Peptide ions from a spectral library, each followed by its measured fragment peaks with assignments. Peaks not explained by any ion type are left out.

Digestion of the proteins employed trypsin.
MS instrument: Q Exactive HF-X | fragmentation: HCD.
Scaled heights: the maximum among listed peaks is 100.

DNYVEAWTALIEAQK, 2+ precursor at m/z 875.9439
136.077 Th, 37 [immonium Y]
147.115 Th, 10 [y1]
159.093 Th, 7 [immonium W]
230.080 Th, 100 [b2]
235.148 Th, 12 [internal-YV-CO]
243.138 Th, 6 [internal-IE]
263.142 Th, 8 [internal-YV]
300.160 Th, 7 [internal-VEA]
346.214 Th, 17 [y3]
365.149 Th, 12 [a3]
375.134 Th, 7 [b3-H2O]
393.145 Th, 84 [b3]
475.188 Th, 6 [b4-NH3]
475.256 Th, 31 [y4]
492.214 Th, 16 [b4]
588.342 Th, 19 [y5]
621.257 Th, 9 [b5]
692.296 Th, 7 [b6]
701.428 Th, 19 [y6]
873.516 Th, 41 [y8]
1059.597 Th, 40 [y9]
1130.633 Th, 35 [y10]
1259.677 Th, 50 [y11]
1358.754 Th, 16 [y12]
Match confidence: 0.99

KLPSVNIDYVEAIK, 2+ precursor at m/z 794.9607
129.104 Th, 97 [y1-H2O]
130.088 Th, 6 [y1-NH3]
136.077 Th, 6 [immonium Y]
147.115 Th, 19 [y1]
157.098 Th, 5 [internal-PS-CO]
167.083 Th, 5 [internal-PS-H2O]
185.094 Th, 13 [internal-PS]
224.178 Th, 7 [b2-H2O]
242.189 Th, 18 [b2]
260.200 Th, 8 [y2]
266.153 Th, 9 [internal-PSV-H2O]
284.164 Th, 8 [internal-PSV]
398.209 Th, 8 [internal-PSVN]
460.281 Th, 7 [y4]
511.295 Th, 7 [internal-PSVNI]
626.320 Th, 5 [internal-PSVNID]
665.365 Th, 8 [b12^2+]
674.369 Th, 100 [y12^2+]
722.417 Th, 10 [y6]
730.913 Th, 13 [y13^2+]
837.445 Th, 19 [y7]
950.531 Th, 9 [y8]
1064.574 Th, 22 [y9]
1163.642 Th, 11 [y10]
1250.677 Th, 12 [y11]
1329.718 Th, 8 [b12]
1347.732 Th, 49 [y12]
Match confidence: 0.99

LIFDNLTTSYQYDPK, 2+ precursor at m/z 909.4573
120.083 Th, 28 [immonium F]
129.104 Th, 24 [y1-H2O]
136.077 Th, 22 [immonium Y]
147.115 Th, 30 [y1]
199.183 Th, 41 [a2]
227.178 Th, 31 [b2]
244.169 Th, 34 [y2]
900.422 Th, 14 [y7]
1001.471 Th, 14 [y8]
1102.512 Th, 24 [y9]
1168.604 Th, 100 [b10]
Match confidence: 0.90